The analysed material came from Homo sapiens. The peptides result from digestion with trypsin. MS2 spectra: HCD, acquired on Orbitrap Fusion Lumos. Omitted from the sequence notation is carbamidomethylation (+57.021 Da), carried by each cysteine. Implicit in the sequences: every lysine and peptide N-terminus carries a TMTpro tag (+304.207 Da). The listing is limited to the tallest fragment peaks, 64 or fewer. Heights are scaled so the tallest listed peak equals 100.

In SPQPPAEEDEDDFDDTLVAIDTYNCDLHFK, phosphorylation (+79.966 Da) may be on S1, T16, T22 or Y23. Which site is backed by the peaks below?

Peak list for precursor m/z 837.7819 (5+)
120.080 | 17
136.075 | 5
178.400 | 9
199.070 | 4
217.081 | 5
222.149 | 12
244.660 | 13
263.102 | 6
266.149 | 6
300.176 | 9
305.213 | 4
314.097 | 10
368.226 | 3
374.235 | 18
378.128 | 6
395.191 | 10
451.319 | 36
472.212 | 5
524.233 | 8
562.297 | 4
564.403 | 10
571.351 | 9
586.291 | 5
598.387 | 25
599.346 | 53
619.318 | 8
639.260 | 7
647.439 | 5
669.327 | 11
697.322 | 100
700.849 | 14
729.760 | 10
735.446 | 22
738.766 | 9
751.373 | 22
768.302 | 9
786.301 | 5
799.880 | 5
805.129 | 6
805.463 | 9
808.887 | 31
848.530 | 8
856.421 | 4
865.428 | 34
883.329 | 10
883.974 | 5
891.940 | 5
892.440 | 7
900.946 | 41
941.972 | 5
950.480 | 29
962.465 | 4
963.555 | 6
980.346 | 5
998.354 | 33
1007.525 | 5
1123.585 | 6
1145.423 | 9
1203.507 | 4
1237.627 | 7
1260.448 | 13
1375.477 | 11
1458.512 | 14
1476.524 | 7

Compatible with b1 at 472.212, b3 at 697.322 and b6 at 962.465: S1. Not compatible: T16. b3 at 697.322, y11^2+ at 865.428 and y12^2+ at 900.946 can be explained by S1 but not by T22. There is a fit between b3 at 697.322, y11^2+ at 865.428 and y12^2+ at 900.946 and S1, and none between b3 at 697.322, y11^2+ at 865.428 and y12^2+ at 900.946 and Y23. The answer is S1, corresponding to S[Phospho]PQPPAEEDEDDFDDTLVAIDTYNCDLHFK.

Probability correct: 99%
Explained peaks:
mz,ion
697.322,b3
599.346,b3-H3PO4
900.946,y12^2+
451.319,y1
865.428,y11^2+
808.887,y10^2+
950.480,y13^2+
598.387,y2
751.373,y9^2+
735.446,y3
120.080,imm. F
700.849,y8^2+
669.327,a3
395.191,internal PPAE
848.530,y4
524.233,internal PPAEE
619.318,y7^2+
1237.627,y7
639.260,internal PPAEED
892.440,y12-NH3^2+
1123.585,y6
963.555,y5
378.128,internal DDF
266.149,internal PPA
263.102,internal DF
472.212,b1
799.880,y10-H2O^2+
941.972,y13-NH3^2+
891.940,y12-H2O^2+
136.075,imm. Y
217.081,internal DT
199.070,internal DT-H2O
856.421,y11-H2O^2+
962.465,b6
562.297,y6^2+
305.213,cleaved tag
368.226,y3^2+